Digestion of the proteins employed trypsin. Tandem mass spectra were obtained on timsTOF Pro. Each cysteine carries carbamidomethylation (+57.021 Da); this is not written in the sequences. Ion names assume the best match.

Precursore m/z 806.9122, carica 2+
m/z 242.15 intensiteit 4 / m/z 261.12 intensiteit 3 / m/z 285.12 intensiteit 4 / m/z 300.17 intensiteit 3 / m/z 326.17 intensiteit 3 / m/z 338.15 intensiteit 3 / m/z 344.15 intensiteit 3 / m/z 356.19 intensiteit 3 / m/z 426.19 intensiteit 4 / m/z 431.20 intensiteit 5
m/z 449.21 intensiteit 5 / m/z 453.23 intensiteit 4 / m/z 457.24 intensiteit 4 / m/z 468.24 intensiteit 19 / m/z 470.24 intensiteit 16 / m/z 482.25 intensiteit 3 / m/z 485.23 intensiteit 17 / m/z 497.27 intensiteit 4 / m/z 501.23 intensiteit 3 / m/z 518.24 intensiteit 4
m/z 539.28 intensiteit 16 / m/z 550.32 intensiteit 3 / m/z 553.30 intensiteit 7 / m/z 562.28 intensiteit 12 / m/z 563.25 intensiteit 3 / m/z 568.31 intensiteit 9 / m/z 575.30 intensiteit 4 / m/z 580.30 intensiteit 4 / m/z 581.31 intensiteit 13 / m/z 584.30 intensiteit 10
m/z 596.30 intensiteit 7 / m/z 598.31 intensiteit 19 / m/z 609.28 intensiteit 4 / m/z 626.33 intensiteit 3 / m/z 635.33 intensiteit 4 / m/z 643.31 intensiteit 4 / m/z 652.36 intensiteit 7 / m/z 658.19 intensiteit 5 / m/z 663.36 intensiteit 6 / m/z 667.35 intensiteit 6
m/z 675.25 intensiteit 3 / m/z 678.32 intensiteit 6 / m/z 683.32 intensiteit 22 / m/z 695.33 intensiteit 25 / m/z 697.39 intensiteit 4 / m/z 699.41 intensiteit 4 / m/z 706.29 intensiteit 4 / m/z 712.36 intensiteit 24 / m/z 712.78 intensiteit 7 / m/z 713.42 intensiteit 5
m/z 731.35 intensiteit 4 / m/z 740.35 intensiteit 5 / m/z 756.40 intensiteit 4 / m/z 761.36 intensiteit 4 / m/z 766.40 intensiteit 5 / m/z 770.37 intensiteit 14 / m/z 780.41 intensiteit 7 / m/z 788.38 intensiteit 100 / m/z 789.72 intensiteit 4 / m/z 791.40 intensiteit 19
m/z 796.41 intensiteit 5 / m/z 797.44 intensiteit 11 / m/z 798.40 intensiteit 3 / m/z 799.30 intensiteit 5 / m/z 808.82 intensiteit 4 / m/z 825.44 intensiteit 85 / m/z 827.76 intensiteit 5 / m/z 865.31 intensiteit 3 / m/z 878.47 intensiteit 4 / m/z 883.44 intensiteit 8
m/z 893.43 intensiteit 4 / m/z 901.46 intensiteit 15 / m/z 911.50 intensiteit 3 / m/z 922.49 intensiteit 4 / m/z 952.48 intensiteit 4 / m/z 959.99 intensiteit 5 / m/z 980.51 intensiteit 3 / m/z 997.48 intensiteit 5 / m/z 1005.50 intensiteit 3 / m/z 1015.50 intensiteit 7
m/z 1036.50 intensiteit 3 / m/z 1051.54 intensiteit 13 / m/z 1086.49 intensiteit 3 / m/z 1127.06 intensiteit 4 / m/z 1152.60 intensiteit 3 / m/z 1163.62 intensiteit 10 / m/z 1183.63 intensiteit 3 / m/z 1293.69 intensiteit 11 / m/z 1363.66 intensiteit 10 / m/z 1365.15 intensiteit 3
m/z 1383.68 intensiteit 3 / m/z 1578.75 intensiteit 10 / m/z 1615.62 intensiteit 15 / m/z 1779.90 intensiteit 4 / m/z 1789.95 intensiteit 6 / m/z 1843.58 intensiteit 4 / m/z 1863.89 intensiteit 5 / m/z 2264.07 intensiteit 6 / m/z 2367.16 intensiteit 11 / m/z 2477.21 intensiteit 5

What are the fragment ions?
mz,ion
562.28,y6
788.38,y8 +PE
901.46,y9 +L
1015.50,y10 +N
242.15,b3 +AGL
356.19,b4 +N
485.23,b5 +E
598.31,b6 +I
712.36,b7 +N
825.44,b8 +L
922.49,b9 +P
1051.54,b10 +E
770.37,y8-18
883.44,y9-18
997.48,y10-18
580.30,b6-18
695.33,b7-17
457.24,a5
797.44,a8
798.40,parent-17^2
344.15,int. QAGS
468.24,int. PELQ
539.28,int. PELQA
596.30,int. PELQAG

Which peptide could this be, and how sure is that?
AGLNEINLPELQAGSS
Confidence: 0.99

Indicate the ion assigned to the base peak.
m/z 788.38 is labelled y8, which refers to the last 8 residues (PELQAGSS), charge 1+.

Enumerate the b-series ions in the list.
b3, b4, b5, b6, b7, b8, b9 and b10.

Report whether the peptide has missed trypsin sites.
No.

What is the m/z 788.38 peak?
Peak m/z 788.38 -> y8: the last 8 residues (PELQAGSS), charge 1+.